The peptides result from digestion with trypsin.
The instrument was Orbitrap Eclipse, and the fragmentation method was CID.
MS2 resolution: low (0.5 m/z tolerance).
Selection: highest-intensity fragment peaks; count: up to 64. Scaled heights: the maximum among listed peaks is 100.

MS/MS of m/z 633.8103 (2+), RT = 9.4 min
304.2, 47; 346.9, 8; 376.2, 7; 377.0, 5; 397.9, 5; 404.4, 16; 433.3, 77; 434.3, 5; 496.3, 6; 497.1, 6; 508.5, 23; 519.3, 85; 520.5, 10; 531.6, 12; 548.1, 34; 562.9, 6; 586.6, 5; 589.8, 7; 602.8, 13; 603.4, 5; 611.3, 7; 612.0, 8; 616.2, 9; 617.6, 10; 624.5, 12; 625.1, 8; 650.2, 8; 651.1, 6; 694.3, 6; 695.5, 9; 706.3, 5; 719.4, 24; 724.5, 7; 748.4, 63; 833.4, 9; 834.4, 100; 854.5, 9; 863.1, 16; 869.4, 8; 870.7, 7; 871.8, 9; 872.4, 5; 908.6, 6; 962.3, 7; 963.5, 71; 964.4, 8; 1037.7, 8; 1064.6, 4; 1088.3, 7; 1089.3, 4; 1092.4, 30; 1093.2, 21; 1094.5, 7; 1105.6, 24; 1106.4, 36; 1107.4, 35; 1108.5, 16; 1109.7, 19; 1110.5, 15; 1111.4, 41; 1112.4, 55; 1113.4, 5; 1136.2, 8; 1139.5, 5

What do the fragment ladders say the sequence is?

The precursor sits at m/z 633.8103 with charge 2+, so the neutral mass is 1265.606 Da.

y-ion series, C-terminus onward, starting at 19.018 (water plus a proton):
y2 304.2: +285.2 = a gap consistent with E + R, or V + W
y3 433.3: +129.1 = E
y4 548.1: +114.8 = D
y6 748.4: +200.3 = a gap consistent with A + E, or L/I + S, or T + V
y7 863.1: +114.7 = D
From: last y ion; to: whole peptide (MH+); difference: 403.5 = V with the terminal +304.21

The b ions, taken from the N-terminus, build up from a proton (1.007):
b1 404.4: +403.4 = V with the terminal +304.21
b2 519.3: +114.9 = D
b4 719.4: +200.1 = a gap consistent with A + E, or L/I + S, or T + V
b5 834.4: +115.0 = D
b6 963.5: +129.1 = E
b7 1092.4: +128.9 = E
Gap between the last b ion and the whole peptide (MH+, less water): 156.2 = R

These singly charged ions give only part of the sequence: [+304.2071]-VD[gap 200.1]DEER.

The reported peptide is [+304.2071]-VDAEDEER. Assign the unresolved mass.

The gap of 200.1 is AE, calculated 200.080.
Whole peptide: calculated 1265.606 Da, measured 1265.606.

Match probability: 99%
Peak assignments:
- 304.2: y2
- 433.3: y3
- 548.1: y4
- 748.4: y6
- 863.1: y7
- 404.4: b1
- 519.3: b2
- 719.4: b4
- 834.4: b5
- 963.5: b6
- 1092.4: b7
- 376.2: a1
- 1064.6: a7
- 434.3: y3 isotope
- 520.5: b2 isotope
- 964.4: b6 isotope